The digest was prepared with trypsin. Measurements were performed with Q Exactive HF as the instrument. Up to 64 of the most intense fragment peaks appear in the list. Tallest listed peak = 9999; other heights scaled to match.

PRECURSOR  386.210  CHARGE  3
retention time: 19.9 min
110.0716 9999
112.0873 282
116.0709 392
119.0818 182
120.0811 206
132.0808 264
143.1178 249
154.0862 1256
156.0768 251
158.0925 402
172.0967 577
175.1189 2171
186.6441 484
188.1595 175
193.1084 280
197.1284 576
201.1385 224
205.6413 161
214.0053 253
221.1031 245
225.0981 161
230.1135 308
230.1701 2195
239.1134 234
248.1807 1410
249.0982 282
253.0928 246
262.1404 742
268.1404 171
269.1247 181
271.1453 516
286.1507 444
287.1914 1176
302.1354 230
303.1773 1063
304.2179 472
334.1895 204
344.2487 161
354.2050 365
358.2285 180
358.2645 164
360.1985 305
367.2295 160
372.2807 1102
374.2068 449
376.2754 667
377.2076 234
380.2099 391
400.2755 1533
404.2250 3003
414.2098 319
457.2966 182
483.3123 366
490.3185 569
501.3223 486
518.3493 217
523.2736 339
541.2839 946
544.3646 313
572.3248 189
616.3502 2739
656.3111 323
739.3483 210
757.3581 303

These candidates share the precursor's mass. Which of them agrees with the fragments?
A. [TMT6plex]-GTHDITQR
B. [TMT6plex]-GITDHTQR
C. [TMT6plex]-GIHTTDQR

B
Series b and y, matched ions: 5 for A, 12 for B and 5 for C.

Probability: 99%
Peak labels:
| m/z | ion |
|---|---|
| 110.07 | imm. H |
| 112.09 | imm. R-17 |
| 158.09 | y1-17 |
| 175.12 | y1 |
| 221.10 | int. HT-18 |
| 225.10 | int. DH-28 |
| 230.11 | int. TQ |
| 230.17 | intact tag |
| 239.11 | int. HT |
| 253.09 | int. DH |
| 262.14 | y4-18(2+) |
| 271.15 | y4(2+) |
| 286.15 | y2-17 |
| 287.19 | b1 |
| 303.18 | y2 |
| 372.28 | a2 |
| 377.21 | b5(2+) |
| 380.21 | p-18(3+) |
| 400.28 | b2 |
| 404.23 | y3 |
| 483.31 | b3-18 |
| 501.32 | b3 |
| 523.27 | y4-18 |
| 541.28 | y4 |
| 616.35 | b4 |
| 656.31 | y5 |
| 739.35 | y6-18 |
| 757.36 | y6 |